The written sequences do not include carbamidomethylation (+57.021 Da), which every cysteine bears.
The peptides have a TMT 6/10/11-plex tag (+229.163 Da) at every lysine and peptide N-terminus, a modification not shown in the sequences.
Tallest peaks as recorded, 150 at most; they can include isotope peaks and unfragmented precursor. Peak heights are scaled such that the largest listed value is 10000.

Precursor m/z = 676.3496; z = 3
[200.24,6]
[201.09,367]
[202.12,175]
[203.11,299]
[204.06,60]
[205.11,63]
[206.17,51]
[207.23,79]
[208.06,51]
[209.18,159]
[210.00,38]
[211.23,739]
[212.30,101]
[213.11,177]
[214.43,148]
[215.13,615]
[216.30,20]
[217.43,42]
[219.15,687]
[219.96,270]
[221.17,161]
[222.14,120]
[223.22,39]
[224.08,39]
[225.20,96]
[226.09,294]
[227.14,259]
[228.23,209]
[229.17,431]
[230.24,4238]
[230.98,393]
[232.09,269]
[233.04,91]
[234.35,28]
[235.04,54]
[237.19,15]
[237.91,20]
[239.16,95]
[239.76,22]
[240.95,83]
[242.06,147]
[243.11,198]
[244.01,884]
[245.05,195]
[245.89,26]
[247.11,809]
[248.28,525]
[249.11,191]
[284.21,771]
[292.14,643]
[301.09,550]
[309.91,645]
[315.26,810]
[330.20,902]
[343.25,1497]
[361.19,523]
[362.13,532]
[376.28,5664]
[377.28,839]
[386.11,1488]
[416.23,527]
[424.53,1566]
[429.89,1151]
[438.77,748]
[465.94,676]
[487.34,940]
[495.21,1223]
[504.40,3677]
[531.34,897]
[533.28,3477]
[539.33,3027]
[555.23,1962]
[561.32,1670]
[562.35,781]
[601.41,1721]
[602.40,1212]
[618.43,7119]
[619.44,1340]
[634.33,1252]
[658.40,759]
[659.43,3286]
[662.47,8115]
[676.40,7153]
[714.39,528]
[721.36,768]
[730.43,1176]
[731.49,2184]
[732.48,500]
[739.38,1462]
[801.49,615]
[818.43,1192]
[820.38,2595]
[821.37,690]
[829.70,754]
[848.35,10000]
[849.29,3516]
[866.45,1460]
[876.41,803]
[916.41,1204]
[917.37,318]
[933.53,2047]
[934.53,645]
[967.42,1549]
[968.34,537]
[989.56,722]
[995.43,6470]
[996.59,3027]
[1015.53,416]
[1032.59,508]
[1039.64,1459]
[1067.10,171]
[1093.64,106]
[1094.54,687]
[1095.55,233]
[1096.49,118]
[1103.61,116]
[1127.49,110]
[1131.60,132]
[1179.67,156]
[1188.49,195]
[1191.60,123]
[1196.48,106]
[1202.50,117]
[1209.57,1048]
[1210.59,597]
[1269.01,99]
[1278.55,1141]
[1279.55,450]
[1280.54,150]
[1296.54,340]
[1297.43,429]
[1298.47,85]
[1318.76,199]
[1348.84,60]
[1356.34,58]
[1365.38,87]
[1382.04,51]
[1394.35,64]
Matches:
- DIPNM[Oxidation]FMDSAGGLGK | more likely than not
- DIPNMFM[Oxidation]DSAGGLGK | less likely
Source protein: Erlin-2 (Erlin2, Q8BFZ9)
Residues: 300-314
Protein's organism: Mus musculus
Observed mass: 2026.027 Da
Fragment matches for the leading candidate: 376.28 [y1] | 533.28 [y9++] | 731.49 [y6] | 933.53 [y8] | 555.23 [b3] | 916.41 [y8-NH3] | 818.43 [y7] | 1278.55 [b9-H2O] | 1209.57 [b8] | 377.28 [y1 isotope] | 1094.54 [b7] | 934.53 [y8 isotope] | 801.49 [y7-NH3] | 1210.59 [b8 isotope] | 714.39 [y6-NH3] | 416.23 [y2-NH3] | 1279.55 [b9-H2O isotope] | 1296.54 [b9] | 917.37 [y8-NH3 isotope] | 1095.55 [b7 isotope]

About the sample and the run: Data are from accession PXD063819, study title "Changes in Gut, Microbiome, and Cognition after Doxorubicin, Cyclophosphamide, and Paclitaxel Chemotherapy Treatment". The sample comes from Mus musculus. Enzyme used for proteolysis: trypsin. The data come from Orbitrap Eclipse. Expect fragment mass errors of up to 0.5 m/z.